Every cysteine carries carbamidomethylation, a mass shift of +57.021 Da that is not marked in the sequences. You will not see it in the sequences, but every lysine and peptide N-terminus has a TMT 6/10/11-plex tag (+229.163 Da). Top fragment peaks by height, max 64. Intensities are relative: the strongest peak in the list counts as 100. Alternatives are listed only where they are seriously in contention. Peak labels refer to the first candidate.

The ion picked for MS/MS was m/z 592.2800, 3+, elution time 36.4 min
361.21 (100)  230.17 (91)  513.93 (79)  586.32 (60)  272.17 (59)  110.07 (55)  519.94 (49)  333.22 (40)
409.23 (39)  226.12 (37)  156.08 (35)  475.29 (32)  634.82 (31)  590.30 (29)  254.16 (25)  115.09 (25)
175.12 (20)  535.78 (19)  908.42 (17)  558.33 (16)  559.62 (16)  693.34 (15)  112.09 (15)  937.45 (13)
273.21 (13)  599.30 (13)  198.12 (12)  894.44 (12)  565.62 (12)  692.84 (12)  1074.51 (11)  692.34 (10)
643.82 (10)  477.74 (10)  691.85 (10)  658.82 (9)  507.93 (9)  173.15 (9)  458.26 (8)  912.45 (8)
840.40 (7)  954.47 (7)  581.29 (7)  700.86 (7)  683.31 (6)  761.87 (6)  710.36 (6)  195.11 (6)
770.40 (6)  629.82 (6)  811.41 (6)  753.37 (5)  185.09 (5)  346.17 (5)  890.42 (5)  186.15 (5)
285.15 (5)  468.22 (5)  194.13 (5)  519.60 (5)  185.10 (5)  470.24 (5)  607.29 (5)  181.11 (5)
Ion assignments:
y_1 +H: 156.08
y_3 +PR: 409.23
b_1 +M: 361.21
b_2 +P: 458.26
b_3 +Q: 586.32
b_8(2+): 535.78
y_5-98: 607.29
y_12-98(2+): 658.82
b_10-98(2+): 634.82
a_1: 333.22
a_3: 558.33
precursor-98(3+): 559.62
imm H: 110.07
imm R-17: 112.09
tag ion: 230.17
ID: MPQPSSGRES(ph)PRH, probability 0.99
Calculated mass: 1773.8185 Da
Matched intensity: 44%
Bonds covered: 6 of 12
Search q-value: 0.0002
Taxon: Homo sapiens

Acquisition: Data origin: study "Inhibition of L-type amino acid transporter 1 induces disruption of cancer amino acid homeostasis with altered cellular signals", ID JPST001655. Biological source: Homo sapiens. Recorded for this sample: material: biliary tract cancer cells; strain: KKU-100; time: 15 min; extract: Fe(III)-IMAC phosphopeptide enrichment. Proteins were subjected to digestion with trypsin. MS used: Q Exactive.